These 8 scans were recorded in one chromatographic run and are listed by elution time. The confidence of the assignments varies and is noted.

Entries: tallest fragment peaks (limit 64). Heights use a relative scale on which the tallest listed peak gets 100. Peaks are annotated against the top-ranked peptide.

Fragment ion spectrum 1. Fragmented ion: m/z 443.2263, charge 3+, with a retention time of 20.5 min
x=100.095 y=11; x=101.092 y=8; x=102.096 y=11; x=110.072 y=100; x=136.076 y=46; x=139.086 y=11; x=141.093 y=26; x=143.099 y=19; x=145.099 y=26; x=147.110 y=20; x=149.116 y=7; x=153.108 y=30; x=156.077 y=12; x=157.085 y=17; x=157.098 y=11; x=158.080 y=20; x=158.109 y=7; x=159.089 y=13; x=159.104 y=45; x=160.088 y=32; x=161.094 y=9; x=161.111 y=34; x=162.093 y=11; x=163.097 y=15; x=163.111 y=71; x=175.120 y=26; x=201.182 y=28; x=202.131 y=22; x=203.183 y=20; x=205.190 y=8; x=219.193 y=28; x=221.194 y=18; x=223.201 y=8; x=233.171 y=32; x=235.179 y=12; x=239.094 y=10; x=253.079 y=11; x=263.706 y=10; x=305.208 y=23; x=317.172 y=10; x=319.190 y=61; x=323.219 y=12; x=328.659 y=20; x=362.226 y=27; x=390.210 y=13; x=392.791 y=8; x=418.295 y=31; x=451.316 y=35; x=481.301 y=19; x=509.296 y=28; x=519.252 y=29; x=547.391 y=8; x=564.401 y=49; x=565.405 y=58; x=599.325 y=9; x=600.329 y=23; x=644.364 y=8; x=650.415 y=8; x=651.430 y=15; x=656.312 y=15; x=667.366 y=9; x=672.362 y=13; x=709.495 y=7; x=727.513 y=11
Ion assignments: {"175.120": "y1 +R", "390.210": "y3 +QS", "519.252": "y4 +E", "656.312": "y5 +H", "328.659": "y5²⁺", "672.362": "b3 +(itraq8)-GFY", "644.364": "a3", "110.072": "H immonium", "136.076": "Y immonium"}
ID: (itraq8)-GFYHEQSR
How sure: 65%
Neutral mass: 1326.657 Da

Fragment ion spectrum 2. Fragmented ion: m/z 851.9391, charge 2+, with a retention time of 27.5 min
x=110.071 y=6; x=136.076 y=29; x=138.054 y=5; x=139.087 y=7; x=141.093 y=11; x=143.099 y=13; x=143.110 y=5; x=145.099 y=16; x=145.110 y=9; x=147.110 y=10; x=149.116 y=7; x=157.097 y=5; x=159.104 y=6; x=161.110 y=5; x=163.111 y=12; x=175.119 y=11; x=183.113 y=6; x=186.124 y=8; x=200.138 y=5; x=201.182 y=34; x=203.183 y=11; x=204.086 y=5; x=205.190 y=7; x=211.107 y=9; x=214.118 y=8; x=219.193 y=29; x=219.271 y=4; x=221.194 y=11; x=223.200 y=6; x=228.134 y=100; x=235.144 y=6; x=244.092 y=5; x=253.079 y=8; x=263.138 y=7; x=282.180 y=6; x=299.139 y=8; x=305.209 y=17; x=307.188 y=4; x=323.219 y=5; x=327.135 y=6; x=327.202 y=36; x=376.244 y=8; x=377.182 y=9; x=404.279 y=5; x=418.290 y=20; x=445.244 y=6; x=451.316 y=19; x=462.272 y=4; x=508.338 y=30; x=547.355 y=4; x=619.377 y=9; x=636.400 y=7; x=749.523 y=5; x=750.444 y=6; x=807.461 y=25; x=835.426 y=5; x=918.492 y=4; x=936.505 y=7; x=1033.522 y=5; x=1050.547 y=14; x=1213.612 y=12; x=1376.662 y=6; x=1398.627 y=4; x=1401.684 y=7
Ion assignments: {"451.316": "y1 +K(itraq8)", "508.338": "y2 +G", "636.400": "y3 +Q", "750.444": "y4 +N", "807.461": "y5 +G", "936.505": "y6 +E", "1050.547": "y7 +N", "1213.612": "y8 +Y", "1376.662": "y9 +Y", "228.134": "b2 +IN", "327.202": "b3 +V", "619.377": "y3-NH3", "918.492": "y6-H2O", "1033.522": "y7-NH3", "211.107": "b2-NH3", "200.138": "a2", "186.124": "internal-NV-CO", "214.118": "internal-NV", "235.144": "internal-VY-CO", "244.092": "internal-NE", "263.138": "internal-VY", "299.139": "internal-YY-CO", "327.135": "internal-YY", "377.182": "internal-NVY", "136.076": "Y immonium"}
ID: INVYYNEGNQGK(itraq8)
How sure: 99%
Mods: an iTRAQ 8-plex tag on K12; Bonds covered: 10 of 11; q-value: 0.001; Neutral mass: 1701.864 Da

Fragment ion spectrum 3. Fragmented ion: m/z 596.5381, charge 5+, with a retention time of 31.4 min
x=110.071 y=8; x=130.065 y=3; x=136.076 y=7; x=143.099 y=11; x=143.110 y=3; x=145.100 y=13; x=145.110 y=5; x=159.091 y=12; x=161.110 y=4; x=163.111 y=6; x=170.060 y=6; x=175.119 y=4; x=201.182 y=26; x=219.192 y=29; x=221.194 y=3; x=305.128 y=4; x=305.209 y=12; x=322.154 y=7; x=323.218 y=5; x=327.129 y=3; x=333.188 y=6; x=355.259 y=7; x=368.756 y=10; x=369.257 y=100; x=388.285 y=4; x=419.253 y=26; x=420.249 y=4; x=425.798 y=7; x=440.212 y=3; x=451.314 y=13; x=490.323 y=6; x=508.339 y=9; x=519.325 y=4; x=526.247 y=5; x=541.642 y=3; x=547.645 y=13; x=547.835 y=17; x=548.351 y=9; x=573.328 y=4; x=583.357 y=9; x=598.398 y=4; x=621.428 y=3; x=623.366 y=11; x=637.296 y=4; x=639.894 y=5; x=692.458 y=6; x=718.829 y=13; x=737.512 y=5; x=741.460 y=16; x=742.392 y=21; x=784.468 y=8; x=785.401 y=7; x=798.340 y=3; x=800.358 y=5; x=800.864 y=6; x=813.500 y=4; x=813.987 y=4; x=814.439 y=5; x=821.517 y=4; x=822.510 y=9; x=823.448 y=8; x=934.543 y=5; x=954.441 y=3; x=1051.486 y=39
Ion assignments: none made
ID: unknown
Neutral mass: 2977.654 Da

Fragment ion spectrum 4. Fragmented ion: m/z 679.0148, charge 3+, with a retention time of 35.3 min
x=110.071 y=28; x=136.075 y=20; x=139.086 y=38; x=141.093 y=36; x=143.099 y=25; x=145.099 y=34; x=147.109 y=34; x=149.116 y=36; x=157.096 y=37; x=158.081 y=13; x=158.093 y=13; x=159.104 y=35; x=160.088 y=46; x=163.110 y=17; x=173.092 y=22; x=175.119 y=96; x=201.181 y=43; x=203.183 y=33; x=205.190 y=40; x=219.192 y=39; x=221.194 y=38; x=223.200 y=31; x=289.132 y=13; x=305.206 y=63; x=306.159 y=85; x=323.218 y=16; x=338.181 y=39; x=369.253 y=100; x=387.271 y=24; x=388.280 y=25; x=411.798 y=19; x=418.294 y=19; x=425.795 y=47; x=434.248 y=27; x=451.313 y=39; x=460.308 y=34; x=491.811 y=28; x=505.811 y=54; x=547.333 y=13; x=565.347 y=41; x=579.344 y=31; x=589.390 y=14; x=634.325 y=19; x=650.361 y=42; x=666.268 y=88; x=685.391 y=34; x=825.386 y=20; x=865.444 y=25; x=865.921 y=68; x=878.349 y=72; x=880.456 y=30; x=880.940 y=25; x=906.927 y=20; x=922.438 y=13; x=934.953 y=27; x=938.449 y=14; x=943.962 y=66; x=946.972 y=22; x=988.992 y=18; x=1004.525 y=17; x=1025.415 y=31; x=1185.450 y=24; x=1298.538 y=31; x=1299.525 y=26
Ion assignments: {"175.119": "y1 +R", "306.159": "y2 +M", "666.268": "y5 +C(cam)AE", "878.349": "y7 +PD", "1025.415": "y8 +F", "1185.450": "y9 +C(cam)", "1298.538": "y10 +L", "369.253": "b1²⁺ +(itraq8)-K(itraq8)", "425.795": "b2²⁺ +L", "505.811": "b3²⁺ +C(cam)", "579.344": "b4²⁺ +F", "685.391": "b6²⁺ +PD", "865.444": "b9²⁺ +C(cam)AE", "158.093": "y1-NH3", "289.132": "y2-NH3"}
ID: (itraq8)-K(itraq8)LC(cam)FPDC(cam)AEMR
How sure: 99%
Mods: an iTRAQ 8-plex tag on the N-terminus, an iTRAQ 8-plex tag on K1, carbamidomethylation on C3 and carbamidomethylation on C7; Bonds covered: 7 of 10; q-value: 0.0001; Neutral mass: 2034.023 Da; Cleavage: one end was not made by the enzyme

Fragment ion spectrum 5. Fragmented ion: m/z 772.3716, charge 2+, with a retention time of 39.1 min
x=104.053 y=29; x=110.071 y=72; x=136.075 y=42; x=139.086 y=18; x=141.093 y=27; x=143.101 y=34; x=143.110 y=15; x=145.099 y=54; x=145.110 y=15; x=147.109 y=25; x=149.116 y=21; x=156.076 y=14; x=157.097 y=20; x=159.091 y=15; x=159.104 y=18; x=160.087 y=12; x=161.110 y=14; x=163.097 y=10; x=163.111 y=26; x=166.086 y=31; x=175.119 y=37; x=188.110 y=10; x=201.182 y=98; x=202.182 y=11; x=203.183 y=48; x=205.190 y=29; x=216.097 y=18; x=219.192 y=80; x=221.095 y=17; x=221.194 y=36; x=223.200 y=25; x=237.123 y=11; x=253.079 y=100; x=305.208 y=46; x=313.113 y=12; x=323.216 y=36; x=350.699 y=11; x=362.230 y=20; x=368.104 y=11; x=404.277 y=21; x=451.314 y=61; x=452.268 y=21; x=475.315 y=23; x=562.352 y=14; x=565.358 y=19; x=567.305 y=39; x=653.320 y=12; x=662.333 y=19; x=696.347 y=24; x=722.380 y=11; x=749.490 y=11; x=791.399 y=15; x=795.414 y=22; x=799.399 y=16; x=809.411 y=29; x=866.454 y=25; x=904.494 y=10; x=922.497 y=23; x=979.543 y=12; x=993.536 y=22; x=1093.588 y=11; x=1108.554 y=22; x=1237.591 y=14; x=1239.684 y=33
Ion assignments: {"221.095": "y2 +MA", "362.230": "b1 +(itraq8)-G", "475.315": "b2 +L", "562.352": "b3 +S", "722.380": "b4 +C(cam)", "809.411": "b5 +S", "922.497": "b6 +L", "993.536": "b7 +A", "1108.554": "b8 +D", "791.399": "b5-H2O", "904.494": "b6-H2O", "104.053": "M immonium"}
ID: (itraq8)-GLSC(cam)SLADNTMA
How sure: 90%
Mods: an iTRAQ 8-plex tag on the N-terminus and carbamidomethylation on C4; Bonds covered: 9 of 11; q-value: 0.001; Protein match: Peroxiredoxin-5 (C7M84_006671, A0A423TEB0); Position in protein: 176-187; Neutral mass: 1542.729 Da; Cleavage: one end was not made by the enzyme

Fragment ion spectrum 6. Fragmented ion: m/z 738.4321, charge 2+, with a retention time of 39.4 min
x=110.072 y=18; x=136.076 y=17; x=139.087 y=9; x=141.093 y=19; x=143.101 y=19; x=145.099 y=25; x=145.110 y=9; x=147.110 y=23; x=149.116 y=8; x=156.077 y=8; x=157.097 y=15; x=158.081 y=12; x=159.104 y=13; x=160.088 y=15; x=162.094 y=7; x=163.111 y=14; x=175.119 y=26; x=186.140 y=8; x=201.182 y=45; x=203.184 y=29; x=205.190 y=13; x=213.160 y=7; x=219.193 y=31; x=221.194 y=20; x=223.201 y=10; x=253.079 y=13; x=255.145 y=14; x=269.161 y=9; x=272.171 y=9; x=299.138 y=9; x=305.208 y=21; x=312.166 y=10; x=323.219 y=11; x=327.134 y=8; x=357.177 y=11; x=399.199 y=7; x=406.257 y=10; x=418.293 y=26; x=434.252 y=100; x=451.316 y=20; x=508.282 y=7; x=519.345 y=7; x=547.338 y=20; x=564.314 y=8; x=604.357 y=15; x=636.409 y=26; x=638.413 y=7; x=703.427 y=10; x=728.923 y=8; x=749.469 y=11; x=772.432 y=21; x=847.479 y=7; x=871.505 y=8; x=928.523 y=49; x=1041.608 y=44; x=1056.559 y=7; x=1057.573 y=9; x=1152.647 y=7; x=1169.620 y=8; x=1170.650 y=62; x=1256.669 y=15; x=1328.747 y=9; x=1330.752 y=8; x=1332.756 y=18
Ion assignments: {"175.119": "y1 +R", "272.171": "y2 +P", "772.432": "y8", "871.505": "y9 +V", "928.523": "y10 +G", "1041.608": "y11 +I", "434.252": "b1 +(itraq8)-E", "547.338": "b2 +I", "604.357": "b3 +G", "703.427": "b4 +V", "847.479": "b6 +GS", "255.145": "y2-NH3", "312.166": "y3-NH3", "399.199": "y4-NH3", "406.257": "a1", "519.345": "a2", "728.923": "precursor-H2O²⁺"}
ID: (itraq8)-EIGVGSVLSGPR picked at isotope +1
How sure: 99%
Mods: an iTRAQ 8-plex tag on the N-terminus; Bonds covered: 7 of 11; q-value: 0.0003; Protein match: Putative vitelline membrane outer layer protein 1-like (C7M84_024058, A0A423U2A3); Position in protein: 33-44; Neutral mass: 1474.850 Da (M+1 peak)

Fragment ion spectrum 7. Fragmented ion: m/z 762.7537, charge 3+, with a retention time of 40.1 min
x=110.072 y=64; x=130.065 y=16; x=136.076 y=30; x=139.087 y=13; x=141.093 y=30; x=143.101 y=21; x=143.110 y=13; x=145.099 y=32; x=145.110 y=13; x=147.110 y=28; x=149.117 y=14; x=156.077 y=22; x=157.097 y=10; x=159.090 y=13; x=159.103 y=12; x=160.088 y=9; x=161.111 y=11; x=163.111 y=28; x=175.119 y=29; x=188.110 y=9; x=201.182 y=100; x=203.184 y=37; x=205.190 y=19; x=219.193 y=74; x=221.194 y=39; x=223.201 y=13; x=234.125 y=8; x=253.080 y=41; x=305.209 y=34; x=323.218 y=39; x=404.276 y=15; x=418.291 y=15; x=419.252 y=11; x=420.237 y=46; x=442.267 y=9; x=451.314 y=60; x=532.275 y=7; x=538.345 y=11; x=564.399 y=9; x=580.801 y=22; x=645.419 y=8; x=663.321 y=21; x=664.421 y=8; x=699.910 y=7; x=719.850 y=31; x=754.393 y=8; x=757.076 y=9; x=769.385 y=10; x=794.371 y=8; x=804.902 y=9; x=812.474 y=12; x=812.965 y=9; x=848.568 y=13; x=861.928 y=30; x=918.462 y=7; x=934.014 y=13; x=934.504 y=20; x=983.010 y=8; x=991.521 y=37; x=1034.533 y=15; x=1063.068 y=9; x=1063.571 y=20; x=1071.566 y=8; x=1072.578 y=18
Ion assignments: {"451.314": "y1 +K(itraq8)", "564.399": "y2 +I", "812.474": "y11²⁺", "934.014": "y14²⁺ +GAN(deam)", "420.237": "b1 +(itraq8)-D", "663.321": "b4 +GAN(deam)", "794.371": "b5 +M", "1063.571": "b7 +IR", "532.275": "b7²⁺", "580.801": "b8²⁺ +P", "719.850": "b10²⁺ +YD", "769.385": "b11²⁺ +V", "804.902": "b12²⁺ +A", "861.928": "b13²⁺ +N", "918.462": "b14²⁺ +I", "757.076": "precursor-NH3³⁺", "136.076": "Y immonium"}
ID: (itraq8)-DGAN(deam)MIRPYDVANIK(itraq8)
How sure: 95%
Mods: an iTRAQ 8-plex tag on the N-terminus, deamidation on N4 and an iTRAQ 8-plex tag on K15; Bonds covered: 10 of 14; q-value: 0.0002; Protein match: Proteasome subunit beta (C7M84_022251, A0A3R7MJS2); Position in protein: 189-203; Neutral mass: 2285.239 Da

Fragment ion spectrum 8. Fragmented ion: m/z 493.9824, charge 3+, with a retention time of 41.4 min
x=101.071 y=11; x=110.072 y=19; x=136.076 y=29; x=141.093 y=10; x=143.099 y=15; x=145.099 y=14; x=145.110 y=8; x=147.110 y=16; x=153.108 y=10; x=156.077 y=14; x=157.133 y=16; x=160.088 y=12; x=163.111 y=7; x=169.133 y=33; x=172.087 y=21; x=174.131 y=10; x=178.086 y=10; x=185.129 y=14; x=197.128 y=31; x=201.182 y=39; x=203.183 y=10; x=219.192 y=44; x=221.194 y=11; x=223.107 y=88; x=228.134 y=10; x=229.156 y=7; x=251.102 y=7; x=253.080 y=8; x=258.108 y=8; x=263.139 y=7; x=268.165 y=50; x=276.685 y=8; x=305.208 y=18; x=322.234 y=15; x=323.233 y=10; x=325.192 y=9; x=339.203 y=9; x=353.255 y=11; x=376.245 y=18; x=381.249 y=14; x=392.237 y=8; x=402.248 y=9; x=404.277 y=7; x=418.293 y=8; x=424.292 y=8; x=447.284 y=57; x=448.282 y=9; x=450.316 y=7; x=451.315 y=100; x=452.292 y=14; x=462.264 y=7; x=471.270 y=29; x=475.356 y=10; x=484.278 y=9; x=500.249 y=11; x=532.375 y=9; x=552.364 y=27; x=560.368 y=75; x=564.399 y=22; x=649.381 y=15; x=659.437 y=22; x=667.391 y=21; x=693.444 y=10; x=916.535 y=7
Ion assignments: {"451.315": "y1 +K(itraq8)", "564.399": "y2 +I", "693.444": "y3 +E", "376.245": "b1 +(itraq8)-A", "447.284": "b2 +A", "560.368": "b3 +L", "659.437": "b4 +V", "916.535": "b6 +QE", "402.248": "y4-H2O²⁺", "532.375": "a3", "101.071": "Q immonium", "305.208": "whole tag"}
ID: (itraq8)-AALVQEIK(itraq8)
How sure: 99%
Mods: an iTRAQ 8-plex tag on the N-terminus and an iTRAQ 8-plex tag on K8; Bonds covered: 7 of 7; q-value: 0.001; Protein match: Lectin D (C7M84_010890, A0A423T2W8); Position in protein: 68-75; Neutral mass: 1478.925 Da; Cleavage: one end was not made by the enzyme

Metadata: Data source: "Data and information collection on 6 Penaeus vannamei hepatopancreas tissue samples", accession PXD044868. Source organism: Penaeus vannamei. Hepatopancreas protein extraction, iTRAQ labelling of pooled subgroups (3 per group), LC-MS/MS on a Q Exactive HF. Sample conditions: material: hepatopancreas; treatment: white spot syndrome virus infection; time: 12 h post infection. Protease for the digest: trypsin. Recorded on Q Exactive HF.